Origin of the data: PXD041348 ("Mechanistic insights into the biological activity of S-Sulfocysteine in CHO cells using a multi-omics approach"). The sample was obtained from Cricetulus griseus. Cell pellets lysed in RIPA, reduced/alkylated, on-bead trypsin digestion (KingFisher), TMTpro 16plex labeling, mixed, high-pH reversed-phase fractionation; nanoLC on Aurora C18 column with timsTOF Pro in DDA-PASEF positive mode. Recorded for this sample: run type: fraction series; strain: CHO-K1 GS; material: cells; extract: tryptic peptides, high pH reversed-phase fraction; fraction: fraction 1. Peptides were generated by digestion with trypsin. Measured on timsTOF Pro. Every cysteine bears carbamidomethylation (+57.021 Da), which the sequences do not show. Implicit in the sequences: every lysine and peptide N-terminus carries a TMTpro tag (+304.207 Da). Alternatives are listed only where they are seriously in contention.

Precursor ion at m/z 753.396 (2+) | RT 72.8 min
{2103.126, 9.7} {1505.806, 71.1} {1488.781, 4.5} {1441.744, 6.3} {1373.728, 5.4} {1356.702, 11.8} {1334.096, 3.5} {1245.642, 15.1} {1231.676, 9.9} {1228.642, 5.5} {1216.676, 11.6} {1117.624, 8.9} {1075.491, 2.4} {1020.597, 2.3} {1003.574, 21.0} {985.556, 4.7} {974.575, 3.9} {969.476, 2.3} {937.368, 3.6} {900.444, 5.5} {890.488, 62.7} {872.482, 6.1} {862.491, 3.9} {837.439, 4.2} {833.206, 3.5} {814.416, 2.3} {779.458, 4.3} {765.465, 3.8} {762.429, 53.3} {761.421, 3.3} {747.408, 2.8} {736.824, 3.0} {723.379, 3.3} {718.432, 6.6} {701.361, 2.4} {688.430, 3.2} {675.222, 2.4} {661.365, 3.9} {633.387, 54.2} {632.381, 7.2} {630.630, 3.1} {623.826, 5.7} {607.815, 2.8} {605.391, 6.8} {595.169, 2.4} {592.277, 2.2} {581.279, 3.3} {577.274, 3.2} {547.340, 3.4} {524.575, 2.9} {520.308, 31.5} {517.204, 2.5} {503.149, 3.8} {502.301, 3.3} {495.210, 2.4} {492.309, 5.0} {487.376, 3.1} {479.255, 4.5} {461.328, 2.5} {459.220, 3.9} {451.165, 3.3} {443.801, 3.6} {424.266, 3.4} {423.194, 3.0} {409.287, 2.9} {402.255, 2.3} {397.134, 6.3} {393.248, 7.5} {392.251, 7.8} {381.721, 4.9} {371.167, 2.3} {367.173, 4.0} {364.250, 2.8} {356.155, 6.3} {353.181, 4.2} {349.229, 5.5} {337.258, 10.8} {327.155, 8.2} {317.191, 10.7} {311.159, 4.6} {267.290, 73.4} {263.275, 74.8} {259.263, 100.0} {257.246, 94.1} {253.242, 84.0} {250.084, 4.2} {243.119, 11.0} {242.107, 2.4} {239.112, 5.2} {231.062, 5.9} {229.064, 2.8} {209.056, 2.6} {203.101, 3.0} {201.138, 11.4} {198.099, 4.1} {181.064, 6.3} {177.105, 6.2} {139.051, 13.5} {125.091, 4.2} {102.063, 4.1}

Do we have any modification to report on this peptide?
The answer is no.

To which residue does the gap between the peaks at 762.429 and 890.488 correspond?
The gap is 128.059, which matches glutamine (Q), residue mass 128.059.

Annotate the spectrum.
392.251  b1
520.308  b2
633.387  b3
762.429  b4
890.488  b5
1003.574  b6
1117.624  b7
1373.728  b9
371.167  y3-H2O
969.476  y8-NH3
502.301  b2-H2O
872.482  b5-H2O
985.556  b6-H2O
1228.642  b8-NH3
1356.702  b9-NH3
364.250  a1
492.309  a2
605.391  a3
862.491  a5

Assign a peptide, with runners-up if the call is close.
SQIEQLNQQN, almost certain, 99%

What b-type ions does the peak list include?
b1, b2, b3, b4, b5, b6, b7 and b9.

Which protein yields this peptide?
Kinectin 1 (Ktn1, A0A8C2MDD5), residues 975 to 984 (shared; other genes: 1).